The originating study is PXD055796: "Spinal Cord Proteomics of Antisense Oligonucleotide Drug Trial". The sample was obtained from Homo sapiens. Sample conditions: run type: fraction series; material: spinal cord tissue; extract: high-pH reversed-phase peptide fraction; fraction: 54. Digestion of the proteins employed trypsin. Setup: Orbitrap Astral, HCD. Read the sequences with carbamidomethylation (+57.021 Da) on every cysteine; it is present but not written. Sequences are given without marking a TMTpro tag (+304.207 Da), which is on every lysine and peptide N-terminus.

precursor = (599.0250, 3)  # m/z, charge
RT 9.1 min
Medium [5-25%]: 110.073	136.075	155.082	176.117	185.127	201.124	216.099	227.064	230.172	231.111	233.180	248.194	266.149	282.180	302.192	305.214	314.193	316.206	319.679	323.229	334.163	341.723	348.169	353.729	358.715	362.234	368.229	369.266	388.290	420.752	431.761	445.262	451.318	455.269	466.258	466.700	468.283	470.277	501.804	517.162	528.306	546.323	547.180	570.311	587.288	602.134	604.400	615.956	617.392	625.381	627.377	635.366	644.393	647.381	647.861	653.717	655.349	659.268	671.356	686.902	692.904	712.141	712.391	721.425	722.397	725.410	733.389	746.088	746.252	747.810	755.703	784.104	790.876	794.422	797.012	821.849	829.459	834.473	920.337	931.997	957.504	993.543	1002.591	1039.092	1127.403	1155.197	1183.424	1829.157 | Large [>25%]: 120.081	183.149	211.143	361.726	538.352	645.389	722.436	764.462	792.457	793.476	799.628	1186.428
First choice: GPSVFPLAPSSK [99%]
Chemical formula: C71[13C]14H137N15[15N]4O22
Intensity explained: 39%
Bond coverage: 9 of 11
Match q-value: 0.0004
Residues the ladder does not order: P2-S3, P6-L7
Fragment matches:
* 120.081 = imm F
* 282.180 = PLA internal
* 305.214 = cleaved tag
* 361.726 = y4^2
* 362.234 = b1
* 445.262 = y6-17^2
* 451.318 = y1
* 528.306 = b3-18
* 538.352 = y2
* 546.323 = b3
* 617.392 = a4
* 625.381 = y3
* 627.377 = b4-18
* 645.389 = b4
* 722.436 = y4
* 764.462 = a5
* 792.457 = b5
* 793.476 = y5
* 1002.591 = b7